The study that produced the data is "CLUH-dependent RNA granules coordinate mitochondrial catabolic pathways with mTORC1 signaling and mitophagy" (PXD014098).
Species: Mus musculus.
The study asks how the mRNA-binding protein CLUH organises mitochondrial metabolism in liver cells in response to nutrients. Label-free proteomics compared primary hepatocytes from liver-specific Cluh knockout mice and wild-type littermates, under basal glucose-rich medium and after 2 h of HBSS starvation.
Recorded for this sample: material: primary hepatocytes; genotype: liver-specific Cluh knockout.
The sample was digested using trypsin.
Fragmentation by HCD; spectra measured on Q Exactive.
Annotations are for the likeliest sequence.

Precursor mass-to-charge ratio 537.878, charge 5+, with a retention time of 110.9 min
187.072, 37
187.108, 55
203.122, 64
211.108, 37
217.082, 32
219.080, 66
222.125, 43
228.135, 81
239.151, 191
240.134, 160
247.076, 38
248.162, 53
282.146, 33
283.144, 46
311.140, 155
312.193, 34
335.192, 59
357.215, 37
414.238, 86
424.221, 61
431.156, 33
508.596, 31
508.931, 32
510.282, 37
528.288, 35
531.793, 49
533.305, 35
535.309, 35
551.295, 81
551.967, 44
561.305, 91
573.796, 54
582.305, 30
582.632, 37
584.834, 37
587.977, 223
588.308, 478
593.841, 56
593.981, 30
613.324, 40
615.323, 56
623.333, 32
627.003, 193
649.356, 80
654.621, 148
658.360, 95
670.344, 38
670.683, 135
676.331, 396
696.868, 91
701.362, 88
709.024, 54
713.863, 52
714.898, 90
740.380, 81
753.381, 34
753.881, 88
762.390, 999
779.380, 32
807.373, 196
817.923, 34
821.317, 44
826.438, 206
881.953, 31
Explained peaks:
* 187.072 = EG internal
* 217.082 = ES internal
* 219.080 = DM-CO internal
* 228.135 = VQ internal
* 247.076 = DM internal
* 248.162 = y2
* 335.192 = y3
* 357.215 = b3
* 414.238 = b4
* 508.596 = y13+++
* 508.931 = y13+++ iso1
* 531.793 = y9++
* 533.305 = a5
* 535.309 = y5
* 551.295 = y14+++
* 561.305 = b5
* 593.981 = y15+++
* 613.324 = y10++
* 627.003 = y16+++
* 670.344 = y11++
* 670.683 = y17+++
* 676.331 = b6
* 709.024 = y18+++
* 713.863 = y12++
* 753.381 = y13-H2O++
* 753.881 = y13-NH3++
* 762.390 = y13++
* 779.380 = a7
* 807.373 = b7
* 817.923 = y14-NH3++
* 826.438 = y14++
* 881.953 = y15-NH3++
First choice: KVEGFDMVQKPSNYERLESLSTK [99%]
Elemental formula: C117H189N31O39S
Theoretical neutral mass: 2684.3480 Da
Matched intensity: 55%
Cleavages seen: 15 of 22
Source protein: Perilipin-2 (Plin2, P43883)
Protein's organism: Mus musculus
Order taken from the database: K1-E3, E15-E18, S19-L20, T22-K23